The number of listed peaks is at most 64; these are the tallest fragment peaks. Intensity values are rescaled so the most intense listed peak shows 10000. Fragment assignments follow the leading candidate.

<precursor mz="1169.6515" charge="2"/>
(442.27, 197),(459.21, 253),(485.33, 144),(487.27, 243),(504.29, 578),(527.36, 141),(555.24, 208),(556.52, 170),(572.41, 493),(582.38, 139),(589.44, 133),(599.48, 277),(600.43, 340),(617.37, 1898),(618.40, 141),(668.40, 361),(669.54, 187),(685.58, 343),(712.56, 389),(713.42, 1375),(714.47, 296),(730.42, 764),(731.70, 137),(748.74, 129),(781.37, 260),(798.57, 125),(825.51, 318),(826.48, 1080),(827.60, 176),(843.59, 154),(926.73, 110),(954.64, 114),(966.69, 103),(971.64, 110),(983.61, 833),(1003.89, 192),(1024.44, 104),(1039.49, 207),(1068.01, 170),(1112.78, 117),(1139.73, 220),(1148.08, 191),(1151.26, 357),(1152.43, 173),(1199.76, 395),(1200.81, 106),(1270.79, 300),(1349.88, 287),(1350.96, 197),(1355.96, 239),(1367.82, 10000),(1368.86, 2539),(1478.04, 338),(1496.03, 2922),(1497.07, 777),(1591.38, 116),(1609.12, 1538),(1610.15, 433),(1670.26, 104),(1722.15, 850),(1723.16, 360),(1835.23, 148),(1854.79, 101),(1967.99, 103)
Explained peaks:
y(5)+: 485.33
y(11)+: 983.61
y(13)+ +SE: 1199.76
y(14)+ +A: 1270.79
y(15)+ +P: 1367.82
y(16)+ +K: 1496.03
y(17)+ +L: 1609.12
y(18)+ +L: 1722.15
b(5)+: 504.29
b(6)+ +I: 617.37
b(7)+ +L: 730.42
b(8)+ +L: 843.59
b(9)+ +K: 971.64
b(11)+ +PA: 1139.73
b(13)+ +SE: 1355.96
y(15)-H2O+: 1349.88
y(16)-H2O+: 1478.04
b(5)-NH3+: 487.27
b(6)-H2O+: 599.48
b(7)-H2O+: 712.56
b(7)-NH3+: 713.42
b(8)-NH3+: 826.48
b(9)-NH3+: 954.64
b(6)+ 13C: 618.40
b(7)-NH3+ 13C: 714.47
b(8)-NH3+ 13C: 827.60
y(13)+ 13C: 1200.81
y(15)-H2O+ 13C: 1350.96
y(15)+ 13C: 1368.86
y(16)+ 13C: 1497.07
y(17)+ 13C: 1610.15
y(18)+ 13C: 1723.16
Leading candidate: [Carbamidomethyl]-FGAGNILLKPASEGTGVIAGGPVR, probability 80%
Neutral mass: 2337.288 Da

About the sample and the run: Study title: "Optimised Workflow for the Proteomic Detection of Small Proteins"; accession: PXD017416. Taxon: Bacillus subtilis subsp. subtilis str. 168. Sample conditions: strain: 168 trp+; material: cells; extract: trypsin digest; method: LTQ Orbitrap Elite, CID. Proteolysis was carried out with trypsin. Tandem mass spectra were obtained by CID. The fragment scans are low resolution (about ±0.5 m/z).